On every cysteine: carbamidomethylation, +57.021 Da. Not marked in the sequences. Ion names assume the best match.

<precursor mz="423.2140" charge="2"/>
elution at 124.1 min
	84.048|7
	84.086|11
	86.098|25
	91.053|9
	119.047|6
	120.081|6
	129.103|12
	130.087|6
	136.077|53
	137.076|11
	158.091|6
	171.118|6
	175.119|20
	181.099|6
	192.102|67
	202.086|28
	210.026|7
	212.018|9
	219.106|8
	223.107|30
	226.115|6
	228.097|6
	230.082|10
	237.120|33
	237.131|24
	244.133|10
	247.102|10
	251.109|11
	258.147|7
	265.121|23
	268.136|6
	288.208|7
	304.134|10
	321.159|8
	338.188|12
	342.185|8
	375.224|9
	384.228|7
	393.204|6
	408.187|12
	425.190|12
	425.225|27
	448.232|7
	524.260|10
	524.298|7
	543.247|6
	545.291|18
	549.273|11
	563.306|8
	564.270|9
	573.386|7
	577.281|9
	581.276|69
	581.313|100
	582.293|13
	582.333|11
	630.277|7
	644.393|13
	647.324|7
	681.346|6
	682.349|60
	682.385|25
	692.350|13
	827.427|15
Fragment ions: 175.12 is y1 | 338.19 is y2 | 425.23 is y3 | 524.30 is y4 | 581.31 is y5 | 682.35 is y6 | 265.12 is b2 | 158.09 is y1-NH3 | 321.16 is y2-NH3 | 408.19 is y3-NH3 | 563.31 is y5-H2O | 564.27 is y5-NH3 | 247.10 is b2-H2O | 304.13 is b3-H2O | 237.12 is a2 | 244.13 is GVS internal | 258.15 is TGV internal | 136.08 is immonium Y
Candidate peptides:
#1 YTGVSYR: secure
Mass error: +6.5 ppm
Backbone bonds with an ion: 6 of 6
Observed mass: 844.413 Da
Order taken from the database: none

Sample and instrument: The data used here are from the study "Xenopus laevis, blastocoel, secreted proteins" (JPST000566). Derived from Xenopus laevis. The protease used was trypsin.